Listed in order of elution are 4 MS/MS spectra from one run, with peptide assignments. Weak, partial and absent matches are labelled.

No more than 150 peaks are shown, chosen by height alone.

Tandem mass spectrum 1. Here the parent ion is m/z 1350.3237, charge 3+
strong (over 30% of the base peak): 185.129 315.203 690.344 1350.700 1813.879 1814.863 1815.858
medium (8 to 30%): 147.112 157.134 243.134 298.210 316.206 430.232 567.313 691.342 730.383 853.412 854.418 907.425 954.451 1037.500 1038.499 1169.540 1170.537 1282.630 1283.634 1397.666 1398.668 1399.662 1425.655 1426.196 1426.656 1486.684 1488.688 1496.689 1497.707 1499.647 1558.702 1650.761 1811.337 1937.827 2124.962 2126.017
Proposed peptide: ALIEGTYSGFGTPIGSHYAPVDPGYVDLSQTYPYDPAK picked at isotope +2 (prob. 0.90)
Assignments: 147.11 [y1]; 157.13 [a2]; 185.13 [b2]; 243.13 [internal IE]; 298.21 [b3]; 315.20 [y3]; 316.21 [y3 13C]; 430.23 [y4]; 567.31 [b6-H2O]; 690.34 [y6]; 691.34 [y6 13C]; 730.38 [b7-H2O]; 853.41 [y7]; 854.42 [y7 13C]; 907.43 [y16 2+]; 954.45 [y8]; 1169.54 [y10]; 1170.54 [y10 13C]; 1282.63 [y11]; 1283.63 [y11 13C]; 1397.67 [y12]; 1398.67 [y12 13C]; 1399.66 [y12 13C2]; 1813.88 [y16]

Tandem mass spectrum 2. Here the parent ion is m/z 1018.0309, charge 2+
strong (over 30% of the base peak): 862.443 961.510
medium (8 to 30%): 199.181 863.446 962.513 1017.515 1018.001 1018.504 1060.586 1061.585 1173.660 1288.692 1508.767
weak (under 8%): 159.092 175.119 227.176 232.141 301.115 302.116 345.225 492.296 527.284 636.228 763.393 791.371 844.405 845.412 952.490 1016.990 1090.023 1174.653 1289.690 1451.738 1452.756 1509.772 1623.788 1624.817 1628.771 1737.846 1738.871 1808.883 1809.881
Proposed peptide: LLAGGN[Deamidated]GYDLVVPSGEFLGR (prob. 0.98)
Assignments: 175.12 [y1]; 199.18 [a2]; 227.18 [b2]; 232.14 [y2]; 301.12 [internal AGGN[Deamidated]]; 345.23 [y3]; 492.30 [y4]; 527.28 [b6]; 862.44 [y8]; 863.45 [y8 13C]; 952.49 [y19-H2O 2+]; 961.51 [y9]; 962.51 [y9 13C]; 1060.59 [y10]; 1061.59 [y10 13C]; 1173.66 [y11]; 1174.65 [y11 13C]; 1288.69 [y12]; 1289.69 [y12 13C]; 1451.74 [y13]; 1508.77 [y14]; 1509.77 [y14 13C]; 1623.79 [y15]; 1737.85 [y17]; 1808.88 [y18]; 1809.88 [y18 13C]

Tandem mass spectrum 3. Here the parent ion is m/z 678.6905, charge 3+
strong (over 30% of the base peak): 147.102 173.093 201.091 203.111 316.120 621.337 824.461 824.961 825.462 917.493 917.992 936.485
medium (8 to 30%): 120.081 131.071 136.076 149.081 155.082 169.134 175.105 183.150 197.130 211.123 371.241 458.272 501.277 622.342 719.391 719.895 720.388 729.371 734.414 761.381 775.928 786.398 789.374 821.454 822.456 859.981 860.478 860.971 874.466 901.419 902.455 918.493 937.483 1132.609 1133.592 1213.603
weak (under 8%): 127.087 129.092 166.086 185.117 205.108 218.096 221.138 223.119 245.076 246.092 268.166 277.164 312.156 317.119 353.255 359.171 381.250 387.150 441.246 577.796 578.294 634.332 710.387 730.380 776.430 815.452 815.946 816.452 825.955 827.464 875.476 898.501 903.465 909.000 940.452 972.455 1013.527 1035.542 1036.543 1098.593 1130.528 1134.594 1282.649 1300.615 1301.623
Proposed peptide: no confident match

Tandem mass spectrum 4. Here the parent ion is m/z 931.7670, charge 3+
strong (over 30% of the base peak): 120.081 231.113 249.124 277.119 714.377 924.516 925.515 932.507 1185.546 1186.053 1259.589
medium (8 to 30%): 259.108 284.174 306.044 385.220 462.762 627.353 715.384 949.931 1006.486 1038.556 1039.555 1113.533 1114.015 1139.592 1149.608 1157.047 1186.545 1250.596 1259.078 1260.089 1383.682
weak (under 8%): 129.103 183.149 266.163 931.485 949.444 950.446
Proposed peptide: EFFGSSQLSQFMDQTNPLSEITHK plus a sodium ion in place of a proton (+21.982 Da), site not determined (prob. 0.90)
Assignments: 120.08 [immonium F]; 129.10 [y1-H2O]; 249.12 [a2]; 259.11 [b2-H2O]; 266.16 [y2-H2O]; 277.12 [b2]; 284.17 [y2]; 385.22 [y3]; 462.76 [y8 2+]; 627.35 [y5]; 714.38 [y6]; 715.38 [y6 13C]; 924.52 [y8]; 925.52 [y8 13C]; 949.44 [y16 2+]; 1038.56 [y9]; 1039.56 [y9 13C]; 1113.53 [y19 2+]; 1139.59 [y10]; 1157.05 [y20 2+]; 1185.55 [y21 2+]; 1186.05 [y21 2+ 13C]; 1186.55 [y21 2+ 13C2]; 1250.60 [y22-NH3 2+]; 1259.08 [y22 2+]; 1259.59 [y22 2+ 13C]; 1260.09 [y22 2+ 13C2]

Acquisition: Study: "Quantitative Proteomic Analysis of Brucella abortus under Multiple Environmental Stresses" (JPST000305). Sample: Brucella abortus. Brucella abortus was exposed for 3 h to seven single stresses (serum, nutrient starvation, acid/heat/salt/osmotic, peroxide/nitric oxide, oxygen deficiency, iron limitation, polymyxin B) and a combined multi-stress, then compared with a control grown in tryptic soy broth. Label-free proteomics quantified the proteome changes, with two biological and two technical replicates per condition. Experimental condition: strain: 104-M; material: cells. The proteins had been digested by trypsin. MS/MS acquired on Q Exactive.